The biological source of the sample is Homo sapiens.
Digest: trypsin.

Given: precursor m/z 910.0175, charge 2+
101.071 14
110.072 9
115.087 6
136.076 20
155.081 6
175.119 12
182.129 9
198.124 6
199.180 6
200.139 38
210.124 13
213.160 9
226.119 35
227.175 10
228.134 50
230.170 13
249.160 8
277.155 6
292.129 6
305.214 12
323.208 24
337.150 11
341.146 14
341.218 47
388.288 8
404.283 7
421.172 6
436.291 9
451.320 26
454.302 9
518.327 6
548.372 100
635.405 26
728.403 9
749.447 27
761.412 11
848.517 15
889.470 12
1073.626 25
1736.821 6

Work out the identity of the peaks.
y1 +K(tmtpro) 451.320
y2 +P 548.372
y3 +S 635.405
y4 +N 749.447
y5 +V 848.517
y7 +PQ 1073.626
b2 +QV 228.134
b3 +L 341.218
b4 +L 454.302
b2-H2O 210.124
b3-H2O 323.208
b4-H2O 436.291
b6-H2O 728.403
a1 101.071
a2 200.139
internal PQ-CO 198.124
internal LL-CO 199.180
internal VL 213.160
internal PQ 226.119
internal LL 227.175
internal LY-CO 249.160
internal LY 277.155
imm(Y) 136.076
intact tag 305.214

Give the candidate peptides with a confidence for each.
{"QVLLYEPQVNSPK(tmtpro)": "99%"}

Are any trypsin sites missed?
Missed cleavages: none.

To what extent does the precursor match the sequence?
Expected m/z 910.0179; deviation -0.4 ppm.